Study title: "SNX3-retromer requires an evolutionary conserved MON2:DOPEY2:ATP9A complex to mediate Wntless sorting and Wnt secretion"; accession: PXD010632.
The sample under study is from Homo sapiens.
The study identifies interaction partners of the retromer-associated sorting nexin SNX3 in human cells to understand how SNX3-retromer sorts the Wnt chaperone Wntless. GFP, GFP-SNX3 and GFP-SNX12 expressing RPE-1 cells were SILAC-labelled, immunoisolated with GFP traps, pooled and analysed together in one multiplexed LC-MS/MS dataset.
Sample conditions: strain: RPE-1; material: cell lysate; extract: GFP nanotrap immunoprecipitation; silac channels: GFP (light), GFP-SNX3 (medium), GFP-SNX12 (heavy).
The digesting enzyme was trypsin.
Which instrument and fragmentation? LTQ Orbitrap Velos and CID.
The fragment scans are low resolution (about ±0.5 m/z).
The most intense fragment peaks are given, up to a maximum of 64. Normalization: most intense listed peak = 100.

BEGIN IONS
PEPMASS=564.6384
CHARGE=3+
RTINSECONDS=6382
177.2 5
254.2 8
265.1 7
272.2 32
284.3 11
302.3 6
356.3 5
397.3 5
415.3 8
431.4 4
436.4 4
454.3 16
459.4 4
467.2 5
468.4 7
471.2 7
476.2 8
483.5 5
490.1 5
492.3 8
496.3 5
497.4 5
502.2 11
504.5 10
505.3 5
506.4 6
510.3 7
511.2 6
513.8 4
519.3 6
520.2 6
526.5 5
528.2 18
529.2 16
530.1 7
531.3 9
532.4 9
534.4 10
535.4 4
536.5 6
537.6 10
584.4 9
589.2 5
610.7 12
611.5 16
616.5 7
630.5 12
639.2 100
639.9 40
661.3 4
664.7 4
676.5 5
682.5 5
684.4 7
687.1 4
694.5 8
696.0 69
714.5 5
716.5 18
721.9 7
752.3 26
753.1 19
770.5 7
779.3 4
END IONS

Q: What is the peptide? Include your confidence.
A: STLLGVLTHGELDNGR(+10.01) 99%

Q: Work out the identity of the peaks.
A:
  356.3 y3 +NGR(+10.01)
  471.2 y4 +D
  584.4 y5 +L
  770.5 y7 +GE
  504.5 y9 2+ +TH
  639.2 y12 2+ +GVL
  696.0 y13 2+ +L
  502.2 y14 3+ +L
  302.3 b3 +STL
  415.3 b4 +L
  684.4 b7 +GVL
  630.5 y12-H2O 2+
  284.3 b3-H2O
  397.3 b4-H2O
  752.3 y14 2+ or y7-H2O

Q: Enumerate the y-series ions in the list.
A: y3, y4, y5, y7, y9, y12, y13 and y14.

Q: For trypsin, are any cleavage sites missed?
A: Zero.